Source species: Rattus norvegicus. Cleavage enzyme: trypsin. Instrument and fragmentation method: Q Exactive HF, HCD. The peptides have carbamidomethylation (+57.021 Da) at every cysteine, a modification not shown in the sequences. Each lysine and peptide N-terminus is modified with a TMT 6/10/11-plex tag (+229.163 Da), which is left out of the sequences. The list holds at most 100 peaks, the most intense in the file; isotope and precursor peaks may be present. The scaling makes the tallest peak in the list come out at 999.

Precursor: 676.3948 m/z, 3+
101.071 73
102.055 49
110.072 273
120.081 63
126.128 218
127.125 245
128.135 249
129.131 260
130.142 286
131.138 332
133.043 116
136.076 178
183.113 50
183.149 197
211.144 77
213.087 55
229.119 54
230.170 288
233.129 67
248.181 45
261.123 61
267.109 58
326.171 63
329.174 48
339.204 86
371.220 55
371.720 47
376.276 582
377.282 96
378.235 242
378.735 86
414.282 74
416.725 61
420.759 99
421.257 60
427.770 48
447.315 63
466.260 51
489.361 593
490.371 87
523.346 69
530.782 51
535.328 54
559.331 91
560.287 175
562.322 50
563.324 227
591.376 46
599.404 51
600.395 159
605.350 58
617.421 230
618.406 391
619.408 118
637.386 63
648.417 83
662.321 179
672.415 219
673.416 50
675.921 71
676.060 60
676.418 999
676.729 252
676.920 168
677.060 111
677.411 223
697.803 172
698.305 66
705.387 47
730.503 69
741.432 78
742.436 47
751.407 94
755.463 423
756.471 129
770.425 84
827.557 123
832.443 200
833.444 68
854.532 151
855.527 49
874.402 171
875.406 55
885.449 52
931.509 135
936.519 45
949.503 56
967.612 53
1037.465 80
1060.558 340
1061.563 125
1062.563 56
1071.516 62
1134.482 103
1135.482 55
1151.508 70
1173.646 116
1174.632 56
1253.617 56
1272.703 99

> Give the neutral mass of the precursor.
2026.163 Da. Working: subtract the proton mass 1.00728 from the m/z, then multiply by 3.

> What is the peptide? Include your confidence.
DTLLCVEIVHELK, high

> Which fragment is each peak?
376.276 [y1], 489.361 [y2], 618.406 [y3], 755.463 [y4], 378.235 [y4(2+)], 854.532 [y5], 427.770 [y5(2+)], 967.612 [y6], 559.331 [b3], 672.415 [b4], 832.443 [b5], 931.509 [b6], 1060.558 [b7], 1173.646 [b8], 1272.703 [b9], 705.387 [b10(2+)], 600.395 [y3-H2O], 229.119 [internal VE], 267.109 [internal HE], 102.055 [imm E], 110.072 [imm H], 133.043 [imm C(cam)], 230.170 [intact tag], 126.128 [tag reporter], 127.125 [tag reporter], 128.135 [tag reporter], 129.131 [tag reporter], 130.142 [tag reporter], 131.138 [tag reporter], 377.282 [y1 M+1], 378.735 [y4(2+) M+1], 619.408 [y3 M+1], 673.416 [b4 M+1], 756.471 [y4 M+1], 833.444 [b5 M+1], 1061.563 [b7 M+1], 1062.563 [b7 M+2]

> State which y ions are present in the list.
y1, y2, y3, y4, y5 and y6.

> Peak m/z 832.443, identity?
The ion b5 gives the peak at m/z 832.443; it corresponds to the first 5 residues (DTLLC), charge 1+.

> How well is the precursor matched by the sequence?
Theoretical m/z 676.3919; mass error +4.3 ppm.

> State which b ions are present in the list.
b3, b4, b5, b6, b7, b8, b9 and b10.